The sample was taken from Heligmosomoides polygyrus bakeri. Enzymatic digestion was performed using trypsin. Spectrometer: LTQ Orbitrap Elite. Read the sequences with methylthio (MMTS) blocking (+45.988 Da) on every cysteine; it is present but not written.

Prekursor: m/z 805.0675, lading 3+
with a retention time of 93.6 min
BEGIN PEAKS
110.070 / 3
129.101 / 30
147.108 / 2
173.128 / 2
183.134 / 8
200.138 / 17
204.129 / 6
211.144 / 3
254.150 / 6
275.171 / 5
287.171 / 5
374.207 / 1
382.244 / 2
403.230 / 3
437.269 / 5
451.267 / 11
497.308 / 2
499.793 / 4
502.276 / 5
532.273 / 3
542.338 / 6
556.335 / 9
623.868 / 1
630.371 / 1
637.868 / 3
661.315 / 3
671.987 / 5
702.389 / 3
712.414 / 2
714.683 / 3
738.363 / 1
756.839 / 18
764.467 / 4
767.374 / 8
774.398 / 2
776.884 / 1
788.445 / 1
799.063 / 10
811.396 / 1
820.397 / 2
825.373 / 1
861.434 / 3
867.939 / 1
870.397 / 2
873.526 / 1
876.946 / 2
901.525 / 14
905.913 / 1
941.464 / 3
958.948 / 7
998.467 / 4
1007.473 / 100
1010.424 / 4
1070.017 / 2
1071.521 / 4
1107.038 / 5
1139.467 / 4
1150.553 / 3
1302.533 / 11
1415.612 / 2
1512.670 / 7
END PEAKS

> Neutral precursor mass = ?
M = (m/z − 1.00728) × 3 = 2412.181 Da.

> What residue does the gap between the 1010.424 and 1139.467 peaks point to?
Observed difference: 129.043. Matching residue: glutamate (E). Residue mass: 129.043.

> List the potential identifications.
LSAKPPLGHPIYECSLEEQAGK
Certainty: 99%

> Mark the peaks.
110.070,H immonium
129.101,y1-H2O
173.128,a2
200.138,internal-AK
211.144,internal-PL
254.150,b3-H2O
275.171,y3
287.171,internal-SAK
374.207,internal-PIY
382.244,b4-H2O
403.230,y4
451.267,b9^2+
497.308,b5
499.793,b10^2+
502.276,internal-PPLGH
532.273,y5
556.335,b11^2+
637.868,b12^2+
661.315,y6
702.389,b13^2+
714.683,y19^3+
738.363,y20^3+
756.839,y13^2+
764.467,b8
767.374,y21^3+
774.398,y7
776.884,b14^2+
799.063,parent-H2O^3+
811.396,b15-H2O^2+
820.397,b15^2+
825.373,y14^2+
861.434,y8
867.939,b16-H2O^2+
873.526,a9
876.946,b16^2+
901.525,b9
941.464,b17^2+
958.948,y17^2+
998.467,y18-H2O^2+
1007.473,y18^2+
1010.424,y9
1070.017,b19^2+
1071.521,y19^2+
1107.038,y20^2+
1139.467,y10
1150.553,y21^2+
1302.533,y11
1415.612,y12
1512.670,y13